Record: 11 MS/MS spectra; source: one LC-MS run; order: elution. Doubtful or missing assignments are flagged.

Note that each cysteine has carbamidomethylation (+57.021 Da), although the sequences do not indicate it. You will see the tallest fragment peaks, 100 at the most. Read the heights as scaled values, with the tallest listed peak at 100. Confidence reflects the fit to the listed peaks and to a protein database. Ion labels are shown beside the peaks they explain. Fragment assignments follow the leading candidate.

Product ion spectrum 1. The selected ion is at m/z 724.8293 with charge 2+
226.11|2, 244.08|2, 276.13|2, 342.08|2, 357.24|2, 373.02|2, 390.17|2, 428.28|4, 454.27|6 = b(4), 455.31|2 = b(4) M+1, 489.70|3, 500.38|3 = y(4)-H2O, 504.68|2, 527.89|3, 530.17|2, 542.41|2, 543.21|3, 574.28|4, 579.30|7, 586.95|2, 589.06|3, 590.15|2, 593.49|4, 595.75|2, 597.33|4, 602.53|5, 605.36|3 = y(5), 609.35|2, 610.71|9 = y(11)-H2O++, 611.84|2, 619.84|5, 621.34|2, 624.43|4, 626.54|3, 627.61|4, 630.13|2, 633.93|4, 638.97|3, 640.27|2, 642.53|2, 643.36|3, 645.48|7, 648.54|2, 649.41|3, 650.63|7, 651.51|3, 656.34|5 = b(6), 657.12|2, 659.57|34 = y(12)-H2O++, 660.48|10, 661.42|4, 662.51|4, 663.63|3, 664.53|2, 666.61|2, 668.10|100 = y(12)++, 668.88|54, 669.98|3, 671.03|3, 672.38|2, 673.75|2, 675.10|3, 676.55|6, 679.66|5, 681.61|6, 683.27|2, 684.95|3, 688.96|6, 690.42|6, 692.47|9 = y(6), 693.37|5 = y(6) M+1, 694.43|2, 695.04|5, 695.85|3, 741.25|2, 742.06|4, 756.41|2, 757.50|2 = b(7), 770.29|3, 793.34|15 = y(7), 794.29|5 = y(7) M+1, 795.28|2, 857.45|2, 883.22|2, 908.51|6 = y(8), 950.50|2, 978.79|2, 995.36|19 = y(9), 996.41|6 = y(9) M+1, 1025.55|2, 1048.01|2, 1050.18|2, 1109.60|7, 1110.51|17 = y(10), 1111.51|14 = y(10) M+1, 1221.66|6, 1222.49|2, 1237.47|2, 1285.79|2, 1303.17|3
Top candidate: IPQN[Deamidated]SDTSSQNEK, probability 0.90 / IPQ[Deamidated]NSDTSSQNEK, probability 0.05
The site of the modification is ambiguous.
Modified residues: deamidation on N4 | Mass error: +0.9 ppm | Order taken from the database: P2-Q3, S9-K13

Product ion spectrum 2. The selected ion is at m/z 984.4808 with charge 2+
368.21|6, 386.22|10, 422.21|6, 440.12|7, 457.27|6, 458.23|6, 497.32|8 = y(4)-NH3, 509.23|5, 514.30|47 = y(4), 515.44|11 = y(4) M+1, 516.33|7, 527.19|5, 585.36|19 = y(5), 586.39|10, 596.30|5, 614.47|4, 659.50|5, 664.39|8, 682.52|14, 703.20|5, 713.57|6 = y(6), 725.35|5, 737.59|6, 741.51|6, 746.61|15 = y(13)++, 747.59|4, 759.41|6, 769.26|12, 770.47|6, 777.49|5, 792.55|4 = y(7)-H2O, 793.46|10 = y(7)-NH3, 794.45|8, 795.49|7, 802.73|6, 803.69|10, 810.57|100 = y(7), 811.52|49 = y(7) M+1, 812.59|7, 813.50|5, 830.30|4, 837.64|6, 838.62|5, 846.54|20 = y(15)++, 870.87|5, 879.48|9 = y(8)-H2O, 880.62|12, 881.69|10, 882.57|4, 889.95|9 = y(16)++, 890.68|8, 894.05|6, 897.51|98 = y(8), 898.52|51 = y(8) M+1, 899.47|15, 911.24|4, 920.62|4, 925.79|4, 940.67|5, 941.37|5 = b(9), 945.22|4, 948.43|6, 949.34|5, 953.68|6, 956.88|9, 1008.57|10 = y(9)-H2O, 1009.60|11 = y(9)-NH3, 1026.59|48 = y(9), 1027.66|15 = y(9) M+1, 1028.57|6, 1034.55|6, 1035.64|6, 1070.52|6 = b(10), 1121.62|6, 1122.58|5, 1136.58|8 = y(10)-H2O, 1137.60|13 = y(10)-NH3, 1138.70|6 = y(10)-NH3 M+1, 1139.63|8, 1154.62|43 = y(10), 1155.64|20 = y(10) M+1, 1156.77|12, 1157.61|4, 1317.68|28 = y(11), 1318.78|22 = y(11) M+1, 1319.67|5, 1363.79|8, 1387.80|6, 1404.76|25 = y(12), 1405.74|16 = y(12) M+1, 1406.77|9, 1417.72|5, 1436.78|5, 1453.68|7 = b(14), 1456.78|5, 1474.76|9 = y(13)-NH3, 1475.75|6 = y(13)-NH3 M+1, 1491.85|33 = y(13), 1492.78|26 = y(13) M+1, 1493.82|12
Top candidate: STSSLSSYQESPQAPNRK selected as M+1, probability 0.99
Modified residues: none | Order taken from the database: S1-T2, S4-L5, P15-K18

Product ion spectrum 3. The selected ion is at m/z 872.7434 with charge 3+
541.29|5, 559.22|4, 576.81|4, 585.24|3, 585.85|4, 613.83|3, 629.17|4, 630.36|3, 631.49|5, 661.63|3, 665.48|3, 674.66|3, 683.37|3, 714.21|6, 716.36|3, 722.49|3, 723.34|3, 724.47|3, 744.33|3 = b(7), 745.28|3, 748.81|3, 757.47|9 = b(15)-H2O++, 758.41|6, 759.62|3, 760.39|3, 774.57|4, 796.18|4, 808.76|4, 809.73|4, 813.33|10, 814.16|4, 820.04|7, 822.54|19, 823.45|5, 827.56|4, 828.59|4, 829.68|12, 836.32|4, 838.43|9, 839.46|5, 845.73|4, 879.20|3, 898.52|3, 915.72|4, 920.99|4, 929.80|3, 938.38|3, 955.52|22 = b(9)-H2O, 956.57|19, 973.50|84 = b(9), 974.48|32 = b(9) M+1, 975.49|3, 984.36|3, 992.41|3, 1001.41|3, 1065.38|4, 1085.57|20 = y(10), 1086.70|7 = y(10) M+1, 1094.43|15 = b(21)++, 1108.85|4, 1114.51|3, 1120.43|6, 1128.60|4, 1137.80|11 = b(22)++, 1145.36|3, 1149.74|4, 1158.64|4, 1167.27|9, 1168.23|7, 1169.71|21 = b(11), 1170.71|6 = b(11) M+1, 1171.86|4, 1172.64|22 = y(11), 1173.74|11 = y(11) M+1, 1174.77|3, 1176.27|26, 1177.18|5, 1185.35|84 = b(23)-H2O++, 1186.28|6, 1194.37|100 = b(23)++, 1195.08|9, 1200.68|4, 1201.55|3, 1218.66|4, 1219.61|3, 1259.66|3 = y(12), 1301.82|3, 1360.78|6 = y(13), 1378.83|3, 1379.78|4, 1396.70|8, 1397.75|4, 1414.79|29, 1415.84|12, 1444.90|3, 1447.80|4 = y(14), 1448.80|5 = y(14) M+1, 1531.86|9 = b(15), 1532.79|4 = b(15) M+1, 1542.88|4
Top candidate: GQSQSQQTQPVSTSSPQTSQNSLPN, probability 0.90
Modified residues: none | Mass error: +0.9 ppm | Order taken from the database: G1-Q7, T8-Q9, P10-V11, P16-N21, P24-N25

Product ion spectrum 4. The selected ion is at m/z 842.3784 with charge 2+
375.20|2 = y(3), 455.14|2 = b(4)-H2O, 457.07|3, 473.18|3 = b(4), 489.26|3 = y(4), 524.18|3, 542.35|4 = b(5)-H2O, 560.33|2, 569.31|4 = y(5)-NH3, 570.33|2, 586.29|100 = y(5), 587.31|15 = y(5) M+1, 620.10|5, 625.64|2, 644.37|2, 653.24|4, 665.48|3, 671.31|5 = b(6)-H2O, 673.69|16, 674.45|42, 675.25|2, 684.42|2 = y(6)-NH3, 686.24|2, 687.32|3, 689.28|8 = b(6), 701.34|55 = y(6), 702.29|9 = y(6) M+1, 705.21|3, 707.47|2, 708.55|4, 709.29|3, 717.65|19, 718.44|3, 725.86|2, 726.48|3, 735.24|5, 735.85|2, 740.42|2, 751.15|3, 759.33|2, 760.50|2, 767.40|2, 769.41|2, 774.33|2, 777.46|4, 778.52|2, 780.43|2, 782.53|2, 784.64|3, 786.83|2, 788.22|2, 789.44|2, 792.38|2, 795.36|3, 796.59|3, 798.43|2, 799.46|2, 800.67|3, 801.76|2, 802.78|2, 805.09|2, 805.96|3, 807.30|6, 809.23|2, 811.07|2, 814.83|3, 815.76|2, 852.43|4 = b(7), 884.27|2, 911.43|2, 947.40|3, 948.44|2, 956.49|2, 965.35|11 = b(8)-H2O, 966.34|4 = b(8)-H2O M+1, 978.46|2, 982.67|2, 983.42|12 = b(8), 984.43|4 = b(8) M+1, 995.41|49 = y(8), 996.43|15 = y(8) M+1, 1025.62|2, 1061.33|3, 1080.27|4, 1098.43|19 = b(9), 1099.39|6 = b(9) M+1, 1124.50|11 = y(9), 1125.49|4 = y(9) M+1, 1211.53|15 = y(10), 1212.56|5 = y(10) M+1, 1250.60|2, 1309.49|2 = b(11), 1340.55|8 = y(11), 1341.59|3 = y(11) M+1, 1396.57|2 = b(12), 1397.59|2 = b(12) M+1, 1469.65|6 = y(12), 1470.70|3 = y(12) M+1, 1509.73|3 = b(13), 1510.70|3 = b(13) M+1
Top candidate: TLEESEYMDPNSLR, probability 0.99
Modified residues: none | Mass error: -2.1 ppm | Order taken from the database: T1-L2

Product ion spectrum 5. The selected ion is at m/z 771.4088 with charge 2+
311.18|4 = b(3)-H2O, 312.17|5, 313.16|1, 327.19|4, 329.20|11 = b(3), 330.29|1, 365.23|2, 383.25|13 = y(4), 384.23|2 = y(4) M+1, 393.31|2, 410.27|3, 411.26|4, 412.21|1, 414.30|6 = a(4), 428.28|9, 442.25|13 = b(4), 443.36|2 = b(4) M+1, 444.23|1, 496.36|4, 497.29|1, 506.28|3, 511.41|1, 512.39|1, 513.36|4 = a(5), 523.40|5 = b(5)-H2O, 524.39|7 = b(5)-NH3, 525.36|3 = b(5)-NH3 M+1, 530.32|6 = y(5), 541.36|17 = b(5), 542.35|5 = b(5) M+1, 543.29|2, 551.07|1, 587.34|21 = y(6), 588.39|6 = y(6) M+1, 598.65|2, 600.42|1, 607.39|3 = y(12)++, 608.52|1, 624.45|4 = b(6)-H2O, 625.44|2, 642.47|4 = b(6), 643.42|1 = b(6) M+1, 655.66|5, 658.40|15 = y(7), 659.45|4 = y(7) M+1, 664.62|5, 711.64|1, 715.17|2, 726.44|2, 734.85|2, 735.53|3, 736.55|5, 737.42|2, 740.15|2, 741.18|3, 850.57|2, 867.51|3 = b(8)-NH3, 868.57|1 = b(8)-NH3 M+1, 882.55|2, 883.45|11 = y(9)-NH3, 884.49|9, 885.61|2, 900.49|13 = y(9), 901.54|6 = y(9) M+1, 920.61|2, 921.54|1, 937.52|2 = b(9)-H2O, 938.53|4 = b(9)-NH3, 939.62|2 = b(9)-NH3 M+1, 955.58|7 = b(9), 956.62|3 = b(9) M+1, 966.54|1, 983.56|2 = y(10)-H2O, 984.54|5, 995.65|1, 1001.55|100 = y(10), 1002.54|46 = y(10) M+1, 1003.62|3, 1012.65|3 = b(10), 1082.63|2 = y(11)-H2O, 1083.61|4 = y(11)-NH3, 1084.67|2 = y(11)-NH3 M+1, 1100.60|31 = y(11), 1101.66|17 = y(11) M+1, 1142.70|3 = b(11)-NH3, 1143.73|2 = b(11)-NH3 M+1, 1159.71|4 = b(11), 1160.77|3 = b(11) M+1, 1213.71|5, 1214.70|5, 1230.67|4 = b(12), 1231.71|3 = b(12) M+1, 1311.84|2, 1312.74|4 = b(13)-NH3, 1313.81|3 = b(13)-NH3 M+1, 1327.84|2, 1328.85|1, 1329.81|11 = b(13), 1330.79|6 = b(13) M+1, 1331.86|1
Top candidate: ITNLVTQNAGFAVGH, probability 0.99
Modified residues: none | Mass error: +2.1 ppm | Order taken from the database: I1-N3, Q7-N8, G14-H15

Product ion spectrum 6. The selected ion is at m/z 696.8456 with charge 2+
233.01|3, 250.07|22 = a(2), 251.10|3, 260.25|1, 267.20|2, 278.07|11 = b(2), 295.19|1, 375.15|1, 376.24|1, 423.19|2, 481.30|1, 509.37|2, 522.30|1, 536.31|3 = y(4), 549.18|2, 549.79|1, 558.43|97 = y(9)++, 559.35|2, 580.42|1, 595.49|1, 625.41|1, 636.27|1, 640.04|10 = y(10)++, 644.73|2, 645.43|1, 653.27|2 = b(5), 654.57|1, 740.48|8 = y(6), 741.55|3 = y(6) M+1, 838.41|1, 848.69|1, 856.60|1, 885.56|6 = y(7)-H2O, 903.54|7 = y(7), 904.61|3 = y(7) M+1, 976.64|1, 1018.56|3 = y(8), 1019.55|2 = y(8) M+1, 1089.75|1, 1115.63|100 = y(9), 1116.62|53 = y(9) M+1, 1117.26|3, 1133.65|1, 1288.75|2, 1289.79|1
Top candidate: NYPDYGFYIIK, probability 0.99
Modified residues: none | Mass error: +0.4 ppm | Order taken from the database: G6-F7, Y8-K11

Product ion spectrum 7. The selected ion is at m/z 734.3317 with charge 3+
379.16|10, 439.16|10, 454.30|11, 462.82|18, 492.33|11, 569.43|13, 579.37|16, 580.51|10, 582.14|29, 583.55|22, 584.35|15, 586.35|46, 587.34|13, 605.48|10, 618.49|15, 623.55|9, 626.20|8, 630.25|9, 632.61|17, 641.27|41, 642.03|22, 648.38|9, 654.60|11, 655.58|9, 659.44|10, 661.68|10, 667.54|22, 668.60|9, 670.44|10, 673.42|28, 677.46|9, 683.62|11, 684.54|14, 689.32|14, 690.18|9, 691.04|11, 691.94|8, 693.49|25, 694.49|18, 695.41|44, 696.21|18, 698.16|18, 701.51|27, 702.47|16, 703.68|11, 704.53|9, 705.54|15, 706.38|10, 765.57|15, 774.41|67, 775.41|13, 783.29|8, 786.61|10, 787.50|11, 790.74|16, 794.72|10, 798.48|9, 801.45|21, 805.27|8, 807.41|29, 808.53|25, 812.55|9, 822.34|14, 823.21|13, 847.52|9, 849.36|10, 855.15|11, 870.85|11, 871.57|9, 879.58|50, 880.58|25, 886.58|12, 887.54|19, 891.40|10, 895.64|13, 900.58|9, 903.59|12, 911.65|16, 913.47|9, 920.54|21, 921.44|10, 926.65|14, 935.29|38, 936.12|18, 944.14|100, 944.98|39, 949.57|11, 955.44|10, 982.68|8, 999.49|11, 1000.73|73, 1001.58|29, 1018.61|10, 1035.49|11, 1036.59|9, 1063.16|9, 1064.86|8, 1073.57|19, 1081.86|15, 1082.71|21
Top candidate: unassigned

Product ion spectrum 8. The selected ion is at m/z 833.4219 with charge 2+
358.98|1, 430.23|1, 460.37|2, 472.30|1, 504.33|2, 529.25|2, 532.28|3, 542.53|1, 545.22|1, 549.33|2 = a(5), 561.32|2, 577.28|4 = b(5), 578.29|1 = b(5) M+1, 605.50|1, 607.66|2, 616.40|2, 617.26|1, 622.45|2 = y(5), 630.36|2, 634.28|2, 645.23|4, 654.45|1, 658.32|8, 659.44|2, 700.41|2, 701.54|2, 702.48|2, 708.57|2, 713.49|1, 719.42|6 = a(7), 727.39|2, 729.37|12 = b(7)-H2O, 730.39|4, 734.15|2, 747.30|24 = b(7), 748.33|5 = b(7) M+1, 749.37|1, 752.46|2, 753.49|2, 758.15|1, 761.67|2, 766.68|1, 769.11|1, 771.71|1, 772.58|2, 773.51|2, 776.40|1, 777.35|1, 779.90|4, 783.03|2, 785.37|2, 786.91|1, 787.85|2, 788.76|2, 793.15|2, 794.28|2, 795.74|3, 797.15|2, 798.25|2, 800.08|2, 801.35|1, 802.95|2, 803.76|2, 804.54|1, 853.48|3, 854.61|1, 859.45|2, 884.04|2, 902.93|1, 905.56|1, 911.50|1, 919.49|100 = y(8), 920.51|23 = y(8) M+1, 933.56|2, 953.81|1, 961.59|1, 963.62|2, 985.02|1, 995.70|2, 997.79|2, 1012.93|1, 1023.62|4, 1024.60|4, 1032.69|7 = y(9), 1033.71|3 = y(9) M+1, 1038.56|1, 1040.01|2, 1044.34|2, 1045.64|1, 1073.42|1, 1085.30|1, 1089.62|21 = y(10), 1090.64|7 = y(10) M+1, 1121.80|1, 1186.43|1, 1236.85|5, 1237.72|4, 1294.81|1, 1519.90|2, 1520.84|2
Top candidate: GWDAFGLPAEQYAIK, probability 0.99
Modified residues: none | Mass error: +5.6 ppm | Order taken from the database: G1-F5, P8-E10, Q11-K15

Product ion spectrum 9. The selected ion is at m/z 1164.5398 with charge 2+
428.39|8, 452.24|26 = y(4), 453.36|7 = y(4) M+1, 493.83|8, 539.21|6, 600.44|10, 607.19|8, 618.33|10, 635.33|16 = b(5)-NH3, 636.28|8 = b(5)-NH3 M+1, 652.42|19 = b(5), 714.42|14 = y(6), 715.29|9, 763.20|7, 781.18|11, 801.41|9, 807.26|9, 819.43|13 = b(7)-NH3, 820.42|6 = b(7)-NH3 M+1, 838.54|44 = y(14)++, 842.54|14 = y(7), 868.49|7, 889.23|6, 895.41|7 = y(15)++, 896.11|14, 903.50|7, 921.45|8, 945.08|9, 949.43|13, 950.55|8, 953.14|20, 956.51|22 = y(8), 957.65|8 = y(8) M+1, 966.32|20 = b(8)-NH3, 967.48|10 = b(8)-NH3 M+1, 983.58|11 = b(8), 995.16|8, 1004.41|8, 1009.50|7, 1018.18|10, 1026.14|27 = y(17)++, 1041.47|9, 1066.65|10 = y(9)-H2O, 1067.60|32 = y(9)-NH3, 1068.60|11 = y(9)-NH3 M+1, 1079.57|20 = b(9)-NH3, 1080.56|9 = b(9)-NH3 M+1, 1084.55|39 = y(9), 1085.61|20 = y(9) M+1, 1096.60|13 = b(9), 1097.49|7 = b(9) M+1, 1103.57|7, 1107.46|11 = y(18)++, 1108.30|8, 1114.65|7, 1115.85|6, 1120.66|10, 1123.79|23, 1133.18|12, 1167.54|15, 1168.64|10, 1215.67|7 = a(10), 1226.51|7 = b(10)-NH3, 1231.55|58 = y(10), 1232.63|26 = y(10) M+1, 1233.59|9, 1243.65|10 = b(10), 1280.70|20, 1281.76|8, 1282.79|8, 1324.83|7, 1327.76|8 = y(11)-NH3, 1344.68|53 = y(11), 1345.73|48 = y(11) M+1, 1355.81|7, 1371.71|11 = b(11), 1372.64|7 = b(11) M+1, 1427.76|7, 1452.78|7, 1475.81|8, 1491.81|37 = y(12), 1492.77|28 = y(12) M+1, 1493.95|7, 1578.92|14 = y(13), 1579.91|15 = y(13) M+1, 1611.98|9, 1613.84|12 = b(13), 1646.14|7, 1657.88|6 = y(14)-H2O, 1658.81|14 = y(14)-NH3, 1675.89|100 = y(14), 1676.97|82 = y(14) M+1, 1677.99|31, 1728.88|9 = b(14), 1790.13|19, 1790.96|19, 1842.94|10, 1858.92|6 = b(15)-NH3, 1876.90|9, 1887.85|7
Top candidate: IYFNNPSFLM[Oxidation]QNQDFFASK selected as M+1, probability 0.70 / IYFN[Deamidated]NPSFLM[Oxidation]QNQDFFASK, probability 0.20 / IYFNN[Deamidated]PSFLM[Oxidation]QNQDFFASK, probability 0.05
A deamidated peptide is hard to tell from a heavier isotope of the unmodified one.

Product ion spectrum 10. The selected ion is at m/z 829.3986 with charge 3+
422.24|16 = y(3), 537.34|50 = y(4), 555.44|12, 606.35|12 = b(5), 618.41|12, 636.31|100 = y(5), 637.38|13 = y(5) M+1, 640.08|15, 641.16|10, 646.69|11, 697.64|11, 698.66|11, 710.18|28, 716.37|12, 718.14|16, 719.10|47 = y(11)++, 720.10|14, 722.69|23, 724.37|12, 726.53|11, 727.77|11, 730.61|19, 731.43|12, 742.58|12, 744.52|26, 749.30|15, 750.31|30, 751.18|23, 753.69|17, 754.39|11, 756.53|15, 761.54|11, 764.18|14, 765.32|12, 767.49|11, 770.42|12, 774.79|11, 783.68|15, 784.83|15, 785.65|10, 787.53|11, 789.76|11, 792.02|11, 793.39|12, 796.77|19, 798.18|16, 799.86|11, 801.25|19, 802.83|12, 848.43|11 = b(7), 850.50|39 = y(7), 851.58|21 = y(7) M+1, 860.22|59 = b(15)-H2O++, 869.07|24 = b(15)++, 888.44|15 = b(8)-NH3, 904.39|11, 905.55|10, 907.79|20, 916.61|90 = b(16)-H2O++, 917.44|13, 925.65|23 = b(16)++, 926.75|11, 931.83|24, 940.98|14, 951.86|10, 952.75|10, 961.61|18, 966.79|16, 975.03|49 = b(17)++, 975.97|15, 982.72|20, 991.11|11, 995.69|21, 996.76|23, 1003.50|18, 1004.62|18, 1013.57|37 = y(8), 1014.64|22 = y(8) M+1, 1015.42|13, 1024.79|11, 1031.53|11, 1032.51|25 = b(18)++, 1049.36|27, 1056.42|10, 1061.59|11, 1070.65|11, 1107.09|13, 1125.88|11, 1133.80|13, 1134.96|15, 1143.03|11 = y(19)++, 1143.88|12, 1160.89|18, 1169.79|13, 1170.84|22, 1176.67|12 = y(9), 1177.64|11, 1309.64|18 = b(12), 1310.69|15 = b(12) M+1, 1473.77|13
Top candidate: SIFEENQGGSPYYYTLVDFQK selected as M+1, probability 0.90
Modified residues: none | Order taken from the database: S1-I2, F3-E5, N6-Q7, G8-S10, P11-Y12, F19-K21

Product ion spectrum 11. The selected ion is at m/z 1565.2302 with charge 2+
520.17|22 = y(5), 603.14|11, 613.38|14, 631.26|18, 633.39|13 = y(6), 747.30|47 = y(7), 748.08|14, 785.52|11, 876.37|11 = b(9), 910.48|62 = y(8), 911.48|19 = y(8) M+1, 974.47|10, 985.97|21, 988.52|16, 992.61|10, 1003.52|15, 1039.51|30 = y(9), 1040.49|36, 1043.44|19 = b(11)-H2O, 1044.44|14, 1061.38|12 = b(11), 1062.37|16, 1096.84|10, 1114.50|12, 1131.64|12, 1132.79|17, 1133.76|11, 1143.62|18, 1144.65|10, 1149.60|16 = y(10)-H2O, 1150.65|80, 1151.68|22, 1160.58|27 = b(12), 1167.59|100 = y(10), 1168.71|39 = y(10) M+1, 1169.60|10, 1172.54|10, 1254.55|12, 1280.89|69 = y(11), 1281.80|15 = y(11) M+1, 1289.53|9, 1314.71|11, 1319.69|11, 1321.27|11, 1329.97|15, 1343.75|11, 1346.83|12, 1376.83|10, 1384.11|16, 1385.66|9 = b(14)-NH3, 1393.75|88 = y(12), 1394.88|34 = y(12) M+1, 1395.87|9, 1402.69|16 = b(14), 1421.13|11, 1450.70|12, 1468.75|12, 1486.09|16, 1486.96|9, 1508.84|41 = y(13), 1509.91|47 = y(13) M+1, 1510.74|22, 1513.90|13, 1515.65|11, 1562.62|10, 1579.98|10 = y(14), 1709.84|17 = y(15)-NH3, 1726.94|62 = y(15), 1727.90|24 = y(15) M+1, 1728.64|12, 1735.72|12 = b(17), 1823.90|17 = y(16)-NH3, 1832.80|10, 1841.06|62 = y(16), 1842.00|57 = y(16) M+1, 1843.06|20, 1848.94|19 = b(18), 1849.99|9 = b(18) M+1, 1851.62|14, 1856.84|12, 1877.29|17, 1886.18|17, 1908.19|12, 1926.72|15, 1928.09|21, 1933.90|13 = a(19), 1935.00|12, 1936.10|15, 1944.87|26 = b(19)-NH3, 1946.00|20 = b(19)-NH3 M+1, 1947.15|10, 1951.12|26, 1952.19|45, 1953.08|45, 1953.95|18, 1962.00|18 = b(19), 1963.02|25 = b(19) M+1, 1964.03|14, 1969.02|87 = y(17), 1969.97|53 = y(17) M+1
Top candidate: SADQSQDSGNAVQNFADLIQEYNLANTSK selected as M+1, probability 0.95
Modified residues: none | Order taken from the database: S1-G9, N10-A11, A25-K29

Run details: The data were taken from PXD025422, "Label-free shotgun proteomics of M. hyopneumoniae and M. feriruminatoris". Species in the dataset: Mesomycoplasma hyopneumoniae 232 and Mycoplasma feriruminatoris. Experimental condition: strain: 232; material: cells; medium: Hayflick medium without glucose with 0.5% sodium pyruvate; time: 48 h growth. Protein digestion was performed with trypsin. Note that the data were acquired on LTQ Orbitrap Velos with CID fragmentation. Fragment masses are of low resolution, good to about 0.5 m/z.